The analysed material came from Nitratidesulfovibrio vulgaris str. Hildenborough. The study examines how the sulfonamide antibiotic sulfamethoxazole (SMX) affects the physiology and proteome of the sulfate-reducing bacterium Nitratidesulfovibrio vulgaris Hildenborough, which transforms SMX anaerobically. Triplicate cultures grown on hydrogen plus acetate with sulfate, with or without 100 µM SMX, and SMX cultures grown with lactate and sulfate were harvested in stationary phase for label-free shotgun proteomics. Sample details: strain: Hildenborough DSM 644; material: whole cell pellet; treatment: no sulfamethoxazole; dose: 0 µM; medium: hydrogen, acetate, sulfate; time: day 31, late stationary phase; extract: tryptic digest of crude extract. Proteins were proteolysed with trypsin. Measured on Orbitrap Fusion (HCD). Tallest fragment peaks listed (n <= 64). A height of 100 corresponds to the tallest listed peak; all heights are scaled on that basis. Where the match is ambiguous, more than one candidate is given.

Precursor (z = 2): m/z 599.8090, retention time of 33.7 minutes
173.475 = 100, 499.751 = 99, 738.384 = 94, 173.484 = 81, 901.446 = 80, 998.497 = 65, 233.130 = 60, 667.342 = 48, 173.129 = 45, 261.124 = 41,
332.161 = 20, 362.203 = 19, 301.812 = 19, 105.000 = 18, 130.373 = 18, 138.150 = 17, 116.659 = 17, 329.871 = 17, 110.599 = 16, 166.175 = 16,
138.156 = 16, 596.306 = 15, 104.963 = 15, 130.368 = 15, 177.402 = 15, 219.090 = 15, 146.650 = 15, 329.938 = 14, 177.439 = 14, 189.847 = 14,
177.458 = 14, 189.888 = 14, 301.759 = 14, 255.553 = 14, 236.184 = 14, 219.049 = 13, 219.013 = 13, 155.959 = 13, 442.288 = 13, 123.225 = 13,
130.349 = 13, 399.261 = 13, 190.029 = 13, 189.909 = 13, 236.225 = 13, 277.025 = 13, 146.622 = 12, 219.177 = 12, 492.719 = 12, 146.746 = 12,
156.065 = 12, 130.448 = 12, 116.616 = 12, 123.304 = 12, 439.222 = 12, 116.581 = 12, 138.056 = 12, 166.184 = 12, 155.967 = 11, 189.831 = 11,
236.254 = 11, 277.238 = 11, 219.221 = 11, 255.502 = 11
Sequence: VTPYAAYASAGK (confident, 99%)
PTMs: none | Theoretical neutral mass: 1197.6030 Da | Error: +0.4 ppm | Matched intensity: 33% | Cleavages seen: 6 of 11 | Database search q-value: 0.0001 | Measured neutral mass: 1197.603 Da | Residues the ladder does not order: V1-T2, Y7-A8, S9-K12
Peak annotations:
- y4+, 362.203
- y6+, 596.306
- y7+, 667.342
- y8+, 738.384
- y9+, 901.446
- y10+, 998.497
- y10++, 499.751
- a2+, 173.129
- internal-PYA, 332.161